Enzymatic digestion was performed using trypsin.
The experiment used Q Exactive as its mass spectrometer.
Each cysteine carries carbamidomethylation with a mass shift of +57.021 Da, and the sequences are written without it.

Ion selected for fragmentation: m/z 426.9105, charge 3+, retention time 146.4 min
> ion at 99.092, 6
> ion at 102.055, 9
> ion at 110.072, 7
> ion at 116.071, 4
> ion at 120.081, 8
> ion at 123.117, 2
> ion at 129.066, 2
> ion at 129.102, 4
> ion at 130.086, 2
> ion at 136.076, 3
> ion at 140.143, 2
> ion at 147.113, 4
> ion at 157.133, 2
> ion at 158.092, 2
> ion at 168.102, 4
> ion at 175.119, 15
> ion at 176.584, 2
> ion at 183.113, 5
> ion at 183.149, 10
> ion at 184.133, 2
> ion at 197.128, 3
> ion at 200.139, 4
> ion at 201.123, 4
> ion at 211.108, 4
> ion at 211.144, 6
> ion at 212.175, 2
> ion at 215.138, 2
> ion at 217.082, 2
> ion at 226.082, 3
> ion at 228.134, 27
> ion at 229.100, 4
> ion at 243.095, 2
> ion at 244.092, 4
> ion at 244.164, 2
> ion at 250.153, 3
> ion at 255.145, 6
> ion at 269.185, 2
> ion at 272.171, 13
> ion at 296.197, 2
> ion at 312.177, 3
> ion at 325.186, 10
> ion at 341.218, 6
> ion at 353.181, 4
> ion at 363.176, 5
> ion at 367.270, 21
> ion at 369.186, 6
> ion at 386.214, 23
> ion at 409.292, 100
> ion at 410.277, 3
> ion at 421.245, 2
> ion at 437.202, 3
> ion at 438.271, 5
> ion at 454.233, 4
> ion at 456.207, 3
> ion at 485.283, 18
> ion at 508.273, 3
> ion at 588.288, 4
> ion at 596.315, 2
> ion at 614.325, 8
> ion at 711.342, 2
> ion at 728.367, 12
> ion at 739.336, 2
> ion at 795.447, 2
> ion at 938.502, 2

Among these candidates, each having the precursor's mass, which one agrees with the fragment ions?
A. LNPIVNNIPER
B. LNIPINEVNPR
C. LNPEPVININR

Choose B, LNIPINEVNPR.

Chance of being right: 0.99
What each peak is: b(2) = 228.134 | y(3) = 386.214 | y(4) = 485.283 | y(1) = 175.119 | y(2) = 272.171 | y(6) = 728.367 | int NIP = 325.186 | immonium E = 102.055 | y(5) = 614.325 | y(2)-NH3 = 255.145 | b(3) = 341.218 | y(3)-NH3 = 369.186 | b(4) = 438.271 | a(2) = 200.139 | b(2)-NH3 = 211.108 | int PINE = 454.233 | a(4) = 410.277 | b(4)-NH3 = 421.245 | y(6)-NH3 = 711.342 | y(1)-NH3 = 158.092 | y(8) = 938.502 | y(5)-H2O = 596.315